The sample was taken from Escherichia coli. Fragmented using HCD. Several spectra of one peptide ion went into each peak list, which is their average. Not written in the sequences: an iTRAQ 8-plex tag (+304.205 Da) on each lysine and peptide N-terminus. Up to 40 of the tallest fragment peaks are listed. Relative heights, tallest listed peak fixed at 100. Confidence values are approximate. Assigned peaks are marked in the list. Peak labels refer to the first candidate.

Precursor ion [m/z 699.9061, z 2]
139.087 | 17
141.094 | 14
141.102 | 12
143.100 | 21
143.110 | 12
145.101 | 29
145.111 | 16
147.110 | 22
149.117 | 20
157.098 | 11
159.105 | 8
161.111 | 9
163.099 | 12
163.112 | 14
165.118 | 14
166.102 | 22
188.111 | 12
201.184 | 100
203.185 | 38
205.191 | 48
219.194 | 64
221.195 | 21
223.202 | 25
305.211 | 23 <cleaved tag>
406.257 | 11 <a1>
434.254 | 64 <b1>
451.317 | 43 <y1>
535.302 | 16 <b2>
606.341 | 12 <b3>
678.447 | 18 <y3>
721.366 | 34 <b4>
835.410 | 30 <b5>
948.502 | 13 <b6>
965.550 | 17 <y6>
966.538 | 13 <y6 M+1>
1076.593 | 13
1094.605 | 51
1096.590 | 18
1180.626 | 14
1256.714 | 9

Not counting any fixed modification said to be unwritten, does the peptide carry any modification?
No, there is none to report.

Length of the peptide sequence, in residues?
Residue count: 7.

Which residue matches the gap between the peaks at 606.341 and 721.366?
The gap amounts to 115.025; the matching residue is aspartate (D) at residue mass 115.027.

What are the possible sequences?
ETADNLK, probability 99%

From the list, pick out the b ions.
b1, b2, b3, b4, b5 and b6.

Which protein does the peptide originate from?
Protein translocase subunit SecY (secY, P0AGA2), residues 341 to 347.